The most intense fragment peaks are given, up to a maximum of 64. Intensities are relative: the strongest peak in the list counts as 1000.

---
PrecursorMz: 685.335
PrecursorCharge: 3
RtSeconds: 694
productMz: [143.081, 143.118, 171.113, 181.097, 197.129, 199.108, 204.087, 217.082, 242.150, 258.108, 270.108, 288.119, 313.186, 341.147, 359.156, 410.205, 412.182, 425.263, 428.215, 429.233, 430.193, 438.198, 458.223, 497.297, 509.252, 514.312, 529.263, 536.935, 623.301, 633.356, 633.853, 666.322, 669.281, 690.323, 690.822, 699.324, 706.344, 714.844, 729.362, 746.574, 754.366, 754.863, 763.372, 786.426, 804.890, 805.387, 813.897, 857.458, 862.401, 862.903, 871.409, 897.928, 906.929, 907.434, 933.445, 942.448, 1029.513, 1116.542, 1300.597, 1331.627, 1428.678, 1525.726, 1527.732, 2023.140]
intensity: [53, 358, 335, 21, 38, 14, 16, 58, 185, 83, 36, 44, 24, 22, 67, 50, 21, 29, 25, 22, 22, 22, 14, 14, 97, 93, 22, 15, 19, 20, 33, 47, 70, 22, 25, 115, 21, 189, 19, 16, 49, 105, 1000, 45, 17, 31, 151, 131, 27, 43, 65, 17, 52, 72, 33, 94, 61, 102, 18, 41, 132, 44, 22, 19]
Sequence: AVAADTPPSQSGDAGSQPNRK
Confidence: almost certain
Mods: none
Formula: C83H136N28O33
Calculated monoisotopic mass: 2052.9825 Da
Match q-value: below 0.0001
Source protein: TOM1-like protein 2 isoform X1 (LOC103512928, A0A3Q0J5R5)
Taxon: Diaphorina citri
Residues whose order the peaks leave open: A1-V2, S9-Q10, G12-D13, G15-Q17, P18-K21
Assignments:
143.08 internal AA
143.12 a2
171.11 b2
181.10 internal TP-H2O
199.11 internal TP
217.08 internal DT
242.15 b3
258.11 internal AAD
270.11 internal ADT-H2O
288.12 internal ADT
313.19 b4
359.16 internal AADT
410.21 b5-H2O
428.22 b5
429.23 y8++
514.31 y4
529.26 b6
666.32 y13++
714.84 y14++
754.37 y15-H2O++
754.86 y15-NH3++
763.37 y15++
786.43 y7
804.89 y16-H2O++
805.39 y16-NH3++
813.90 y16++
857.46 y8
862.40 y17-H2O++
862.90 y17-NH3++
871.41 y17++
897.93 y18-H2O++
906.93 y18++
907.43 y18++ isotope
933.45 y19-H2O++
942.45 y19++
1029.51 y10
1116.54 y11
1331.63 y13
1428.68 y14
1525.73 y15

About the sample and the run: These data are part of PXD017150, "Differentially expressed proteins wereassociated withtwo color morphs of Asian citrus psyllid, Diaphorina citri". Organism of origin: Diaphorina citri. Proteins were subjected to digestion with trypsin. MS used: Q Exactive.